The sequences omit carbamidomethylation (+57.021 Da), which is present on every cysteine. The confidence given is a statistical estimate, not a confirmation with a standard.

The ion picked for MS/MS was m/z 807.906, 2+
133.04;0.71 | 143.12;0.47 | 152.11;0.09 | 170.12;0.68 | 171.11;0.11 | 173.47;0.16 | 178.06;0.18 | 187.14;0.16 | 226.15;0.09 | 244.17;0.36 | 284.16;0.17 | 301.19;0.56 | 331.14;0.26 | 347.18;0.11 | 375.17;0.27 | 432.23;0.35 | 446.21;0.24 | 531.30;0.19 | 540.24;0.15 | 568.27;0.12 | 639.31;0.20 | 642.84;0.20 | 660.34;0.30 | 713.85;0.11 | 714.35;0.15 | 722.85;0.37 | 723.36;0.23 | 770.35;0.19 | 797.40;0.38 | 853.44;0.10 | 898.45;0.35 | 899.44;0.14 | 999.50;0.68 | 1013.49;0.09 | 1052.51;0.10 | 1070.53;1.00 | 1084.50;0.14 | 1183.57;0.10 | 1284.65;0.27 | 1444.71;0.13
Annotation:
244.17 y2 +PK
301.19 y3 +G
432.23 y4 +M
531.30 y5 +V
660.34 y6 +E
797.40 y7 +H
898.45 y8 +T
999.50 y9 +T
1070.53 y10 +A
1284.65 y11 +K[hydroxyisobutyryl]
642.84 y11++
1444.71 y12 +C
722.85 y12++
171.11 b2 +AV
331.14 b3 +C
1084.50 b9
1183.57 b10 +V
226.15 y2-H2O
284.16 y3-NH3
1052.51 y10-H2O
713.85 y12-H2O++
714.35 y12-NH3++
143.12 a2
347.18 int CK[hydroxyisobutyryl]-CO
375.17 int CK[hydroxyisobutyryl]
446.21 int CK[hydroxyisobutyryl]A
133.04 C(cam) immonium
Call: AVCK[hydroxyisobutyryl]ATTHEVMGPK
ID confidence: probable
Runners-up: none in contention
Modifications: hydroxyisobutyrylation on K4; Molecular formula: C68H115N19O22S2; Matched intensity: 77%; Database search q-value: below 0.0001; Species: Mus musculus; Precursor neutral mass: 1613.797 Da; Residues the ladder does not order: A1-V2, P13-K14

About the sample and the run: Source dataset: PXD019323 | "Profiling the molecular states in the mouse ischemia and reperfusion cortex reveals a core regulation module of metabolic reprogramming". The sample under study is from Mus musculus. The study examines how lactate accumulating during the ischemia stage of ischemic stroke affects brain injury through protein lysine lactylation. Label-free proteome and lactylproteome profiling compared mouse ischemic cortex from sham mice, mice after 6 h ischemia, and mice after 1.5 h ischemia plus 24 h reperfusion, with three replicates per group. enzyme=trypsin. The mass spectrometer used was Q Exactive Plus, with HCD as the fragmentation method.